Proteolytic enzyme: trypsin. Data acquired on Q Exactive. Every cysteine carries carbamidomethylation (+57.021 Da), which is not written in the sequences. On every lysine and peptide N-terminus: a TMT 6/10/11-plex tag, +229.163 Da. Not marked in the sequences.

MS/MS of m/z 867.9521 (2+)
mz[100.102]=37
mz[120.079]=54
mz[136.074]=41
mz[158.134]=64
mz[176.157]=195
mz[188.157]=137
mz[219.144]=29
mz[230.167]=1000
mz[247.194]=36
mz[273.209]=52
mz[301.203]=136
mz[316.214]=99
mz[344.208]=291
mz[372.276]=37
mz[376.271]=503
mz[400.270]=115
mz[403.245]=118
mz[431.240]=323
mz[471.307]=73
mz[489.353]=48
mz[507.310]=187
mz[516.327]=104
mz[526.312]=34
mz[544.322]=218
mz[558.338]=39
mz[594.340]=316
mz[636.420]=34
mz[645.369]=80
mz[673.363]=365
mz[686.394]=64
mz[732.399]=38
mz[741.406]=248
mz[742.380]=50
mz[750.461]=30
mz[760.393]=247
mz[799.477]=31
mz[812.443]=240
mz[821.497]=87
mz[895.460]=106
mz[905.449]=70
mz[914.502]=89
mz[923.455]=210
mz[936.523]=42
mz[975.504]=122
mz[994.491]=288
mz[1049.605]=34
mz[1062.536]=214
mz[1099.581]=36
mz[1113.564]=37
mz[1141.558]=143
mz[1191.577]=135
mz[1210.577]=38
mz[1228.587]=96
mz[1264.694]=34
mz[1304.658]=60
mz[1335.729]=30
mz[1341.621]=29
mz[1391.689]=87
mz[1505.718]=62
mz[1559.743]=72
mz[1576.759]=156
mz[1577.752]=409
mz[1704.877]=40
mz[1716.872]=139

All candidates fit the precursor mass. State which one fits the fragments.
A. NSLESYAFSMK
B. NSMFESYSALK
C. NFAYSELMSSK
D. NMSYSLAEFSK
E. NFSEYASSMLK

NSLESYAFSMK, choice A. The b and y ions that match come to 19 for A, 6 for B, 3 for C, 3 for D and 4 for E.

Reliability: 99%
Fragment ions: 376.271 [y_1], 507.310 [y_2], 594.340 [y_3], 741.406 [y_4], 812.443 [y_5], 975.504 [y_6], 1062.536 [y_7], 1191.577 [y_8], 1304.658 [y_9], 1391.689 [y_10], 344.208 [b_1], 431.240 [b_2], 544.322 [b_3], 673.363 [b_4], 760.393 [b_5], 923.455 [b_6], 994.491 [b_7], 1141.558 [b_8], 1228.587 [b_9], 526.312 [b_3-18], 742.380 [b_5-18], 905.449 [b_6-18], 1210.577 [b_9-18], 1341.621 [b_10-18], 316.214 [a_1], 403.245 [a_2], 516.327 [a_3], 645.369 [a_4], 732.399 [a_5], 895.460 [a_6], 1113.564 [a_8], 120.079 [imm(F)], 136.074 [imm(Y)], 230.167 [whole tag]